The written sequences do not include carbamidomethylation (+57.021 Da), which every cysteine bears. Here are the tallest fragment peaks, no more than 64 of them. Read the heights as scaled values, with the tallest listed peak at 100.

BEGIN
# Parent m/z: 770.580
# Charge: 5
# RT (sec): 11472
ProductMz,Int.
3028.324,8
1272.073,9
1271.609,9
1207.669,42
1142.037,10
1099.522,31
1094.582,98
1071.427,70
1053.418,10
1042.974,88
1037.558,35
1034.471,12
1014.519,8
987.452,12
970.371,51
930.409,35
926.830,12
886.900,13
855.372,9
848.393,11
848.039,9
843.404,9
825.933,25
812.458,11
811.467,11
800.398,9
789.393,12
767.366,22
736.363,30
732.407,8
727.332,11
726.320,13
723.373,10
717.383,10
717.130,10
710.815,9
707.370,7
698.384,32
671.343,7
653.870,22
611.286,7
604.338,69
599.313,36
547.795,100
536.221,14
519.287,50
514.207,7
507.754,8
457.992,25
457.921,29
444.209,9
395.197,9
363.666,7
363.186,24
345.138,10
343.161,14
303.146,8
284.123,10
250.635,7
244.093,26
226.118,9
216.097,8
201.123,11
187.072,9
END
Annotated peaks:
m/z 363.186: y3+ +SEK
m/z 599.313: y5+ +HV
m/z 698.384: y6+ +V
m/z 811.467: y7+ +L
m/z 1037.558: y9+ +PE
m/z 519.287: y9++
m/z 1094.582: y10+ +G
m/z 547.795: y10++
m/z 1207.669: y11+ +I
m/z 604.338: y11++
m/z 653.870: y12++ +V
m/z 825.933: y15++ +TNE
m/z 611.286: b4+
m/z 726.320: b5+ +D
m/z 363.666: b5++
m/z 855.372: b6+ +E
m/z 970.371: b7+ +D
m/z 1071.427: b8+ +T
m/z 536.221: b8++
m/z 886.900: b14++
m/z 930.409: b15++ +S
m/z 1042.974: b17++ +PQ
m/z 1099.522: b18++ +I
m/z 848.039: b21+++ +TNE
m/z 303.146: b2-NH3+
m/z 1053.418: b8-H2O+
m/z 1034.471: b17-NH3++
m/z 201.123: IS internal
m/z 216.097: TN internal
m/z 226.118: PQ internal
m/z 244.093: QD internal
m/z 284.123: GPE internal
m/z 343.161: NEV internal
m/z 345.138: TNE internal
m/z 444.209: TNEV internal
Likeliest peptide: YRYQDEDTPPQEHISPQITNEVIGPELVHVSEK picked at isotope +1
Probability: 70%
Close rivals: YRYQDEDTPPQEHISPQITN[Deamidated]EVIGPELVHVSEK - 20%
The 1 Da shift has two readings: isotope or deamidation.
Neutral mass: 3847.864 Da (M+1 peak)

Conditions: The biological source of the sample is Homo sapiens. Sample details: strain: U2OS; material: whole cell lysate; method: SILAC (light vs heavy arginine), Q Exactive Top10 DDA. The sample was digested using trypsin. Fragmented using HCD.